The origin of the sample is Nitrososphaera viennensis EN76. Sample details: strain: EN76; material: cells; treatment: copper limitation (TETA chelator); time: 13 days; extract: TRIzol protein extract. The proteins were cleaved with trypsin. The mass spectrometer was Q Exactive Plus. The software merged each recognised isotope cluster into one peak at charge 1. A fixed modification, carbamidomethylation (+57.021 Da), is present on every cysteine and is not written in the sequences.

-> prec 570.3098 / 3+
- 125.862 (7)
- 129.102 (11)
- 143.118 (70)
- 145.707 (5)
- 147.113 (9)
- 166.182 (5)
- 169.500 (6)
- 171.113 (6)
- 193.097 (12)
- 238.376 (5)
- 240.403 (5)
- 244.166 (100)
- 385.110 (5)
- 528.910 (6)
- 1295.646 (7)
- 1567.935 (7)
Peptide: AVNEFAHNRAELIPK
Assignment confidence: 60%
Other candidates: none close
Marked peaks:
  147.113 y1
  244.166 y2
  171.113 b2
  129.102 y1-H2O
  143.118 a2